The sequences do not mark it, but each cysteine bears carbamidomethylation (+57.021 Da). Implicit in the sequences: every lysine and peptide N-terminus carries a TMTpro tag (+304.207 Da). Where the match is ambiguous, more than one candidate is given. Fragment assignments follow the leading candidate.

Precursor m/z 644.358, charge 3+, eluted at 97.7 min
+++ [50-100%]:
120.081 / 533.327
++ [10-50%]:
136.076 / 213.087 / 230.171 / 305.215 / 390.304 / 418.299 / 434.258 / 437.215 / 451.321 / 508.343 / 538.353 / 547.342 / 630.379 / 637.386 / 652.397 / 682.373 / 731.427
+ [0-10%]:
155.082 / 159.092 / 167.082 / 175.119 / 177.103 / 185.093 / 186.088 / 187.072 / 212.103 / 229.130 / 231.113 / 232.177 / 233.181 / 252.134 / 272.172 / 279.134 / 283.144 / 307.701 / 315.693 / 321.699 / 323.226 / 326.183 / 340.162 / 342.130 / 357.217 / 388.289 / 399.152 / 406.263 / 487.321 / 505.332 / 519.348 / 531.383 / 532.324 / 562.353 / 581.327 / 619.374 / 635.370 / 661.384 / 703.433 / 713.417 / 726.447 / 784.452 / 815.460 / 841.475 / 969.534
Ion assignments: [(120.081, "F immonium"), (136.076, "Y immonium"), (155.082, "int PG"), (185.093, "int DP-CO"), (186.088, "int GQ"), (212.103, "int PGG"), (213.087, "int DP"), (252.134, "int PPG"), (305.215, "cleaved tag"), (340.162, "int PGGQ"), (390.304, "a1"), (418.299, "b1"), (437.215, "int PPGGQ"), (451.321, "y1"), (505.332, "a2"), (533.327, "b2"), (538.353, "y2"), (630.379, "b3"), (635.370, "y3-NH3"), (652.397, "y3"), (784.452, "b5"), (815.460, "y4"), (841.475, "b6"), (969.534, "b7")]
Leading candidate: LDPPGGQFYNSK
ID confidence: very high
Modifications: only the fixed ones | Bond coverage: 10 of 11 | Protein: CD2 antigen cytoplasmic tail-binding protein 2 (Cd2bp2, F7FJA7) | Taxon: Rattus norvegicus | Measured neutral mass: 1930.052 Da

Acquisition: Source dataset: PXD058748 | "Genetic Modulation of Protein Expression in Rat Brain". The origin of the sample is Rattus norvegicus. Sample conditions: material: whole brain. The digestion used trypsin. Spectra were recorded on Orbitrap Fusion using HCD fragmentation.